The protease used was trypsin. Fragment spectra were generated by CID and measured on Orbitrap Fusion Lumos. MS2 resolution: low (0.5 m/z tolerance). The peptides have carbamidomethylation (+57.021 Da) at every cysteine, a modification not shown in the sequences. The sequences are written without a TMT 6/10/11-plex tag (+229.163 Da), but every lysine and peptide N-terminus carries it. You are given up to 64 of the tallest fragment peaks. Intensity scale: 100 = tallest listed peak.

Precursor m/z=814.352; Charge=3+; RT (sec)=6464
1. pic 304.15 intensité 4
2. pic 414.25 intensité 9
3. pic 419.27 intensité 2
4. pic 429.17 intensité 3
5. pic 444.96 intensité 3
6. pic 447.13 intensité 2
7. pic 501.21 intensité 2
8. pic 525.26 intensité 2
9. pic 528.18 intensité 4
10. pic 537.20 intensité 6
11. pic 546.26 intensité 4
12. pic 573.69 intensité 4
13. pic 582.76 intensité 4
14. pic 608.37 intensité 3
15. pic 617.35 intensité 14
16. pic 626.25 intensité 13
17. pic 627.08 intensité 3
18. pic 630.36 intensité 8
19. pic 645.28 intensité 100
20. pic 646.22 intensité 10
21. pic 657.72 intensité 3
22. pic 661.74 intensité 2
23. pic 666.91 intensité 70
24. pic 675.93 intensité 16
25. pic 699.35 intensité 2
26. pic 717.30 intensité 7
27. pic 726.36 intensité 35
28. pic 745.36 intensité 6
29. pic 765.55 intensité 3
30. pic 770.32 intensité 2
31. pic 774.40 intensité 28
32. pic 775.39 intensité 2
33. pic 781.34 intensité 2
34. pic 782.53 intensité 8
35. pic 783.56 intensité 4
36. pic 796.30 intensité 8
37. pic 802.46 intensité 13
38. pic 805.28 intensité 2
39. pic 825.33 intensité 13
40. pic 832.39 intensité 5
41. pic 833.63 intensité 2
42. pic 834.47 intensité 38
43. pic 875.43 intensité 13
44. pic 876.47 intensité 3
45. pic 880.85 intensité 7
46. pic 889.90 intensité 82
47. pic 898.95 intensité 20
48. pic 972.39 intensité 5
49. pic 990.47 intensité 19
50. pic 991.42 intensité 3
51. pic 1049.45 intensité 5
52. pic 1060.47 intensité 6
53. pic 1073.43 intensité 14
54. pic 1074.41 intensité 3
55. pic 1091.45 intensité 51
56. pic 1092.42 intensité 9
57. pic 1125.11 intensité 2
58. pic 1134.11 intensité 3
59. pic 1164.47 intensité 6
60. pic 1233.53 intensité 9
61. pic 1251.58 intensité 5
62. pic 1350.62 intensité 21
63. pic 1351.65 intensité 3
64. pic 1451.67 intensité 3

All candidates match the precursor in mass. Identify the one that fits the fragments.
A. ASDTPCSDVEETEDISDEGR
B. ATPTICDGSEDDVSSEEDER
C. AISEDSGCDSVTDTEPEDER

Candidate C, AISEDSGCDSVTDTEPEDER. The counts of b and y ions that match are 1 for A, 2 for B and 20 for C.

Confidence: 0.99
Marked peaks: 304.15: y2 | 414.25: b2 | 419.27: y3 | 501.21: b3 | 546.26: y9++ | 617.35: b10-H2O++ | 626.25: b10++ | 630.36: b4 | 645.28: y5 | 646.22: y5 iso1 | 666.91: b11-H2O++ | 675.93: b11++ | 726.36: b12++ | 745.36: b5 | 774.40: y6 | 775.39: y6 iso1 | 796.30: y14-H2O++ | 805.28: y14++ | 825.33: b14-H2O++ | 832.39: b6 | 834.47: b14++ | 875.43: y7 | 876.47: y7 iso1 | 889.90: b15-H2O++ | 898.95: b15++ | 972.39: y8-H2O | 990.47: y8 | 991.42: y8 iso1 | 1049.45: b8 | 1060.47: b18-H2O++ | 1073.43: y9-H2O | 1091.45: y9 | 1092.42: y9 iso1 | 1125.11: b19-H2O++ | 1134.11: b19++ | 1164.47: b9 | 1233.53: b10-H2O | 1251.58: b10 | 1350.62: b11 | 1351.65: b11 iso1 | 1451.67: b12